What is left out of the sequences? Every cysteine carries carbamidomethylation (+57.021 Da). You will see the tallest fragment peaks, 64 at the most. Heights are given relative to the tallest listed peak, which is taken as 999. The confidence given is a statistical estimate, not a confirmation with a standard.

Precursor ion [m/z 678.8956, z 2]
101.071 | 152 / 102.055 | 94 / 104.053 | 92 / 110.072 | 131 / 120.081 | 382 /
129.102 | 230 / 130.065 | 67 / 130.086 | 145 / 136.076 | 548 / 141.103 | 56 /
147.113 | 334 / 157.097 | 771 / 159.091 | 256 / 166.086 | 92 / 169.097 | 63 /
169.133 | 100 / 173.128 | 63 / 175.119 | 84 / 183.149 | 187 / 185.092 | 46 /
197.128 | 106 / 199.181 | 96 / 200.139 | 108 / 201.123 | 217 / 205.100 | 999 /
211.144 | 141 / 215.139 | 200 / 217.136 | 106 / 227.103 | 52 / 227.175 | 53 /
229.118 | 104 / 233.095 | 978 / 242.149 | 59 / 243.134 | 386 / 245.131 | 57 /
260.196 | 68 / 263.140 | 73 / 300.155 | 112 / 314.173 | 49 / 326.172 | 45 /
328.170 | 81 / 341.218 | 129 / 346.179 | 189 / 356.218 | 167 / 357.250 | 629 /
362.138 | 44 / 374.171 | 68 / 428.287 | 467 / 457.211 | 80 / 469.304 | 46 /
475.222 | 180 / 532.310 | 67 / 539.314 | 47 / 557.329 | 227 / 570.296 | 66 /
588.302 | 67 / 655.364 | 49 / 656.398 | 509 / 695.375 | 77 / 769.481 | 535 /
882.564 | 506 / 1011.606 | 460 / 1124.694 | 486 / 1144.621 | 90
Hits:
1. TMLELIVEAPIK: secure, 99%
Mods: none | Formula: C62H109N13O18S | Theoretical neutral mass: 1355.7734 Da | Bond coverage: 10 of 11 | Residues whose order the peaks leave open: T1-M2
Fragment matches:
101.071 | 152 [none] / 102.055 | 94 [Imm-E] / 104.053 | 92 [Imm-M] / 110.072 | 131 [none] / 120.081 | 382 [none] /
129.102 | 230 [y1-H2O] / 130.065 | 67 [none] / 130.086 | 145 [y1-NH3] / 136.076 | 548 [none] / 141.103 | 56 [internal AP-CO] /
147.113 | 334 [y1] / 157.097 | 771 [none] / 159.091 | 256 [none] / 166.086 | 92 [none] / 169.097 | 63 [internal AP] /
169.133 | 100 [none] / 173.128 | 63 [none] / 175.119 | 84 [none] / 183.149 | 187 [internal PI-CO] / 185.092 | 46 [none] /
197.128 | 106 [none] / 199.181 | 96 [internal LI-CO] / 200.139 | 108 [none] / 201.123 | 217 [internal VE-CO] / 205.100 | 999 [a2] /
211.144 | 141 [internal PI] / 215.139 | 200 [internal LE-CO] / 217.136 | 106 [internal ML-CO] / 227.103 | 52 [none] / 227.175 | 53 [internal LI] /
229.118 | 104 [internal VE] / 233.095 | 978 [b2] / 242.149 | 59 [none] / 243.134 | 386 [internal LE] / 245.131 | 57 [internal ML] /
260.196 | 68 [y2] / 263.140 | 73 [none] / 300.155 | 112 [internal VEA] / 314.173 | 49 [none] / 326.172 | 45 [none] /
328.170 | 81 [b3-H2O] / 341.218 | 129 [none] / 346.179 | 189 [b3] / 356.218 | 167 [internal LEL] / 357.250 | 629 [y3] /
362.138 | 44 [none] / 374.171 | 68 [internal MLE] / 428.287 | 467 [y4] / 457.211 | 80 [b4-H2O] / 469.304 | 46 [internal LELI] /
475.222 | 180 [b4] / 532.310 | 67 [none] / 539.314 | 47 [y5-H2O] / 557.329 | 227 [y5] / 570.296 | 66 [b5-H2O] /
588.302 | 67 [b5] / 655.364 | 49 [none] / 656.398 | 509 [y6] / 695.375 | 77 [none] / 769.481 | 535 [y7] /
882.564 | 506 [y8] / 1011.606 | 460 [y9] / 1124.694 | 486 [y10] / 1144.621 | 90 [none]

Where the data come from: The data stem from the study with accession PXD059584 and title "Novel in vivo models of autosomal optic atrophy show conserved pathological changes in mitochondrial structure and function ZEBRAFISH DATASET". The sample was taken from Danio rerio. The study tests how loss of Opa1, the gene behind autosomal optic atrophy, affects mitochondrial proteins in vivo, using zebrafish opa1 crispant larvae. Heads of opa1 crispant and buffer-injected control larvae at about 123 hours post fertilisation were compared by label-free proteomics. Sample details: material: larval heads. Enzyme: trypsin. The peptides were measured on Q Exactive. Fragments with a clear isotope pattern were recalculated as singly charged ions.